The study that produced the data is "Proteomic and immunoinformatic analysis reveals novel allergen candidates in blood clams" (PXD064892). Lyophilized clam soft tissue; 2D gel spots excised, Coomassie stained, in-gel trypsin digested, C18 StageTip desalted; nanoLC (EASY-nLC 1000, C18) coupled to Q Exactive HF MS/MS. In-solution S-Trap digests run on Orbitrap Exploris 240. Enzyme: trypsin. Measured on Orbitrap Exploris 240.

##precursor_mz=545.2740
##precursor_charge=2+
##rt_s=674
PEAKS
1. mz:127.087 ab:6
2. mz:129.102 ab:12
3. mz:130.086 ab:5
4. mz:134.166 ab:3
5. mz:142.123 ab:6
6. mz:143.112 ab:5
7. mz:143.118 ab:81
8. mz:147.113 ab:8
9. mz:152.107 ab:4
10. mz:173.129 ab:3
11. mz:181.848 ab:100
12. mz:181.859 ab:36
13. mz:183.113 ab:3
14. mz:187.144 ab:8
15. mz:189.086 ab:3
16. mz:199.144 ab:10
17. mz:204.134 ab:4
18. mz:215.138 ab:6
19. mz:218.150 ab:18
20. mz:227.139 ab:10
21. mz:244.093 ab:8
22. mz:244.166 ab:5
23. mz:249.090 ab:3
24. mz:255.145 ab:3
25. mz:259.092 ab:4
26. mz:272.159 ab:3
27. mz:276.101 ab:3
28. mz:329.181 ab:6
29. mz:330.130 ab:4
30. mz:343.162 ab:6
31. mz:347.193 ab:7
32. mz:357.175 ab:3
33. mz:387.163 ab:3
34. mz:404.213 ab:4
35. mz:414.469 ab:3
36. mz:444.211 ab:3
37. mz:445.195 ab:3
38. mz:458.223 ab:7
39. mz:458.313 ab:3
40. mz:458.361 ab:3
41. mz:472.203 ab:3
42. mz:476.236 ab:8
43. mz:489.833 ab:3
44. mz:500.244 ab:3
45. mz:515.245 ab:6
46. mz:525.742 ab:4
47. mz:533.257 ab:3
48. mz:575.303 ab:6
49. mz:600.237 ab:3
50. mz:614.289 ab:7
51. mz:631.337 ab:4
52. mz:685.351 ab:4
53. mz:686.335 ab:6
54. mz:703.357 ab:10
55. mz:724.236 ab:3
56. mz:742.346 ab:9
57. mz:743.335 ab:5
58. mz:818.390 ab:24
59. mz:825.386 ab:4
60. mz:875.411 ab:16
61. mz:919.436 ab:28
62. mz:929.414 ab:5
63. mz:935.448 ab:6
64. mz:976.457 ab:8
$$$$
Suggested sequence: [Carbamidomethyl]-LTNELDEAK, moderate
Observed mass: 1088.533 Da
Fragment assignments: {"y(1)": 147.113, "y(2)": 218.150, "y(3)": 347.193, "y(5)": 575.303, "y(7)": 818.390, "y(8)": 919.436, "b(2)": 272.159, "b(4)": 515.245, "y(1)-H2O": 129.102, "y(1)-NH3": 130.086, "y(3)-H2O": 329.181, "y(4)-H2O": 444.211, "y(4)-NH3": 445.195, "y(6)-H2O": 686.335, "a(1)": 143.118, "a(2)": 244.166, "int(NEL)": 357.175, "int(TNEL)": 458.223, "int(NELD)": 472.203}